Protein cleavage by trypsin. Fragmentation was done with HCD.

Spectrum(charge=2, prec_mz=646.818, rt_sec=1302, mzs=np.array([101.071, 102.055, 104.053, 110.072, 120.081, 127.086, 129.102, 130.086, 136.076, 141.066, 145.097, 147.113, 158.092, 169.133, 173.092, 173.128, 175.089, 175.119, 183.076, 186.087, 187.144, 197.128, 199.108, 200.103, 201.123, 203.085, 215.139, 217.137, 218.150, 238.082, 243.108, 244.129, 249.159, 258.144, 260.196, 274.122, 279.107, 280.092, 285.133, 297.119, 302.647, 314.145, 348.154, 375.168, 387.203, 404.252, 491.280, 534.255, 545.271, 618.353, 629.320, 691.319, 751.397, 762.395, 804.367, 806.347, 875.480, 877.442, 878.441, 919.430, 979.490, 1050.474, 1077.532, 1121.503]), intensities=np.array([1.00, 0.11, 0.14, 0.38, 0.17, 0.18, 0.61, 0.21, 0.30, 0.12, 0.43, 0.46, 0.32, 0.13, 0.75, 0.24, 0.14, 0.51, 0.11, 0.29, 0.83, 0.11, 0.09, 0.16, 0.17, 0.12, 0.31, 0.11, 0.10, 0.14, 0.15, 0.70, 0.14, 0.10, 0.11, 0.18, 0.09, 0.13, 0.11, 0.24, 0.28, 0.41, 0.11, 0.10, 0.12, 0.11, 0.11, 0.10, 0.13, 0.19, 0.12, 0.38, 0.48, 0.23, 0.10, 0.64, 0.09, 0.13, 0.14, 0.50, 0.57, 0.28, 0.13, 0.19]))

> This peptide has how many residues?
12 amino acid residues.

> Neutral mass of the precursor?
Taking the proton mass 1.00728 off the m/z and then multiplying by 2 gives 1291.621 Da.

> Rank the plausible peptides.
NAQPMPYSSVAK
Match confidence: 0.99
Also possible: none

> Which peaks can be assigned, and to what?
101.071 → imm Q
104.053 → imm M
129.102 → y1-H2O+
130.086 → y1-NH3+
136.076 → imm Y
147.113 → y1+
158.092 → a2+
186.087 → b2+
201.123 → y2-NH3+
218.150 → y2+
258.144 → int(SVA)
297.119 → b3-NH3+
314.145 → b3+
348.154 → int(PYS)
404.252 → y4+
491.280 → y5+
534.255 → int(PYSSV)
545.271 → y10-H2O++
751.397 → y7+
979.490 → y9+